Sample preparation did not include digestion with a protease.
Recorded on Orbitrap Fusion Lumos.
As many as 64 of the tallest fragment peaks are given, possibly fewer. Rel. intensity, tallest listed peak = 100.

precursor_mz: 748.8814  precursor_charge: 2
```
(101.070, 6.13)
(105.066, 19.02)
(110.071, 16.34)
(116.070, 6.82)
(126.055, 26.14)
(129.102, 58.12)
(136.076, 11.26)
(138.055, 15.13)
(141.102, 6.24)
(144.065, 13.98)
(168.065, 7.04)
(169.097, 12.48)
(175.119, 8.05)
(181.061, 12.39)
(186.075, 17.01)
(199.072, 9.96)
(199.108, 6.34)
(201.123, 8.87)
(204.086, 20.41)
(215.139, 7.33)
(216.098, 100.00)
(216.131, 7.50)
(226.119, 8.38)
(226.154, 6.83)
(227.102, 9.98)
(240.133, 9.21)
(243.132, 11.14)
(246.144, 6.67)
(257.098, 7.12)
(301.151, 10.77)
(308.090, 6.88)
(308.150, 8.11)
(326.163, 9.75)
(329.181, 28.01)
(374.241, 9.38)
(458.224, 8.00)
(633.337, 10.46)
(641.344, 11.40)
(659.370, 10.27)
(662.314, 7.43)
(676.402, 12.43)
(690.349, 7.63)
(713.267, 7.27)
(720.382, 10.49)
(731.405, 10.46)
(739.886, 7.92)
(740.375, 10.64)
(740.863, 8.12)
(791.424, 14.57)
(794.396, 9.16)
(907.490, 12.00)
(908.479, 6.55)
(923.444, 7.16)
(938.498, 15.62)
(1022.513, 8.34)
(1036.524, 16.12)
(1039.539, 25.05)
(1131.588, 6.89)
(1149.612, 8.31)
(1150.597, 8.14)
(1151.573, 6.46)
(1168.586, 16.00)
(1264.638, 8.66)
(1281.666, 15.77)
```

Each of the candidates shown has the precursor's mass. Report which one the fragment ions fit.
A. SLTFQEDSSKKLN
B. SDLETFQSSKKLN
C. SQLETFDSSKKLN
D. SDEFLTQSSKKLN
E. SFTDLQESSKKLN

C fits best. b and y ions matched to peaks: 5 for A, 3 for B, 12 for C, 3 for D and 3 for E.

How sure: 99%
Peak identities: 246.144 y2; 374.241 y3; 676.402 y6; 791.424 y7; 938.498 y8; 1039.539 y9; 1168.586 y10; 1281.666 y11; 641.344 y11++; 216.098 b2; 329.181 b3; 458.224 b4; 659.370 y6-NH3; 1022.513 y9-NH3; 1264.638 y11-NH3; 199.072 b2-NH3; 739.886 p-H2O++; 740.375 p-NH3++; 101.070 Imm-Q